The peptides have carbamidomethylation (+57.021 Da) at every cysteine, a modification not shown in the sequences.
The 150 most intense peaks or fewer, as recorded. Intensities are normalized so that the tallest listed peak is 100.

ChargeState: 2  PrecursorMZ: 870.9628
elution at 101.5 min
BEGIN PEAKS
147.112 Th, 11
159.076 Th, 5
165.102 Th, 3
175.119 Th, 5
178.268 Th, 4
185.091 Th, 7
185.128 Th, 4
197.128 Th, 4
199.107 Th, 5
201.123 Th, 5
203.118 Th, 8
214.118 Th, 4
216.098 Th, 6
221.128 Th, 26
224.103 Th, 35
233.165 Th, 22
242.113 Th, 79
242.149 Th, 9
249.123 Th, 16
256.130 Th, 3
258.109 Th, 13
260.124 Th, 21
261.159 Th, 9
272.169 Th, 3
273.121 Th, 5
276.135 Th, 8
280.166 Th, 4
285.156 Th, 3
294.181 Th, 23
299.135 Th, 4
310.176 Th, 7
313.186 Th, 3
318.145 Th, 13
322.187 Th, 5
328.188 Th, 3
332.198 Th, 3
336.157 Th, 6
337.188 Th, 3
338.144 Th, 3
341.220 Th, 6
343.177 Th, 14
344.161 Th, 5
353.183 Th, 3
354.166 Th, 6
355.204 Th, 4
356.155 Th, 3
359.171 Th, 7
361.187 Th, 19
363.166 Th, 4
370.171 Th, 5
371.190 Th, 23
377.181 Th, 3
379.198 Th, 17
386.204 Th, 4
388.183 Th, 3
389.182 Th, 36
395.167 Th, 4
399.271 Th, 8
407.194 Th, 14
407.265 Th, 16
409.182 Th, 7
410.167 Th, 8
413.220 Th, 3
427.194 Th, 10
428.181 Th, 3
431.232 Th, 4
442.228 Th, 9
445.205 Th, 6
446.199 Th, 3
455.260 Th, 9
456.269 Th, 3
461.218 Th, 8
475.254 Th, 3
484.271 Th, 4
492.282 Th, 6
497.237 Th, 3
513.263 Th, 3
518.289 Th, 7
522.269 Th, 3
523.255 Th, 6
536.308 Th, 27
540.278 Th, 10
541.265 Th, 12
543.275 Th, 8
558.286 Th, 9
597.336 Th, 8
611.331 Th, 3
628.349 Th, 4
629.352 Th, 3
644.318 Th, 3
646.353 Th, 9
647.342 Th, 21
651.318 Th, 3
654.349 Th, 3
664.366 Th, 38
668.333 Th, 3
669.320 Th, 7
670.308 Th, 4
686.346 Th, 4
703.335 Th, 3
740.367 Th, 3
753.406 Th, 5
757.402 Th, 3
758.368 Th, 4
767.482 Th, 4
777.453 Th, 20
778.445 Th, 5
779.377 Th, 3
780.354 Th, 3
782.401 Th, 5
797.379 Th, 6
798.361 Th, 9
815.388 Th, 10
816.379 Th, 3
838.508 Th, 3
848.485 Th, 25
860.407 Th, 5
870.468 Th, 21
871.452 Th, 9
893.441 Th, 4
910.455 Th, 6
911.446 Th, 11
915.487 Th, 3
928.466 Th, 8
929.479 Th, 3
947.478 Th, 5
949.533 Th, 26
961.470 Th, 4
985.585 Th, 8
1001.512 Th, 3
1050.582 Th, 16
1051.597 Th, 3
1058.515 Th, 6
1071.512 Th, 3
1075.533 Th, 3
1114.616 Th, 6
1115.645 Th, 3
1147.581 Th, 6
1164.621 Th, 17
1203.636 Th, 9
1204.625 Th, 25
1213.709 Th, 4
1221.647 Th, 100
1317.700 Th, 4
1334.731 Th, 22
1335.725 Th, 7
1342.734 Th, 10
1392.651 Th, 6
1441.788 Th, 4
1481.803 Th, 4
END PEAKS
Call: ASTFIGNTTAIQELFK
Chance of being right: 99%
PTMs: none
Formula: C79H125N19O25
Theoretical neutral mass: 1739.9094 Da
Precursor error: +0.9 ppm
Share of listed intensity explained: 56%
Bonds covered: 14 of 15
Protein: Tubulin beta chain (g.28965, A0A1B6FQ04)
Neutral mass: 1739.911 Da
Peptide ends: one end was not made by the enzyme
Interpreted peaks: y1 147.11; b2 159.08; int. AI 185.13; int. NT 216.10; int. TF-CO 221.13; int. FI-CO 233.17; b3-H2O 242.11; int. IQ 242.15; int. TF 249.12; int. QE 258.11; b3 260.12; int. FI 261.16; int. GNT 273.12; int. IGN 285.16; y2 294.18; int. AIQ 313.19; int. STF-H2O 318.15; int. STF 336.16; int. IQE-H2O 353.18; int. IQE 371.19; a4 379.20; int. IGNT 386.20; int. NTTA 388.18; b4-H2O 389.18; b4 407.19; y3 407.27; int. AIQE 442.23; y4 536.31; y11++ 611.33; y5-H2O 646.35; y5-NH3 647.34; y5 664.37; y6 777.45; y7 848.49; b9 893.44; y8 949.53; y9 1050.58; y10 1164.62; y11-H2O 1203.64; y11-NH3 1204.63; y11 1221.65; y12-NH3 1317.70; y12 1334.73; y12 isotope 1335.73; y13 1481.80

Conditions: Recorded for this sample: organism: Cuerna striata; material: spermatostyles (pooled from several males); extract: SDS-PAGE gel slice, in-gel tryptic digest; fraction: gel slice 3. Proteolytic enzyme: trypsin. MS instrument: Orbitrap Fusion Lumos.